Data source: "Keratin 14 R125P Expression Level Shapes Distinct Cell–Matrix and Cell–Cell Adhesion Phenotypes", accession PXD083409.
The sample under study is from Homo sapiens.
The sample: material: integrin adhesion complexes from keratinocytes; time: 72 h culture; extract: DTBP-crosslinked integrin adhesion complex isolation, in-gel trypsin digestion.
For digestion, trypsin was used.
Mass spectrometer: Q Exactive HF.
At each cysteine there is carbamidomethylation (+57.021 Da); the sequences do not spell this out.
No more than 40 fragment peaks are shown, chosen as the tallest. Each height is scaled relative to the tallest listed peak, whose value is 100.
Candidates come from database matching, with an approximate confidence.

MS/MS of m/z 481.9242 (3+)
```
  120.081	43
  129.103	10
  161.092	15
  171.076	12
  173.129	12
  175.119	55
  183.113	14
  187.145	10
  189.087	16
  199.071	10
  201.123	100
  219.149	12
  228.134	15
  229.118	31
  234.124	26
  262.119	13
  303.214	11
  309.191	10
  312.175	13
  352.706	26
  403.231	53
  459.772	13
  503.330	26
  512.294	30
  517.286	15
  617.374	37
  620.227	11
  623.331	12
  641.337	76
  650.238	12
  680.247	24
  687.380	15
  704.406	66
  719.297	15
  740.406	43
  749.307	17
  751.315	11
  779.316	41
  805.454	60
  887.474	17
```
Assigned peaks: 120.08 (immonium F) | 175.12 (y1) | 189.09 (a2) | 199.07 (b2-H2O) | 312.18 (y2) | 512.29 (y4) | 623.33 (y5-H2O) | 641.34 (y5) | 740.41 (y6) | 887.47 (y7)
Proposed peptides:
* ESLLNFVETVHR | secure
From protein: Carboxypeptidase Z (CPZ, Q66K79)
Protein positions: 493-504
Neutral mass: 1442.751 Da
Stretches of unproven order: E1-N5, T9-V10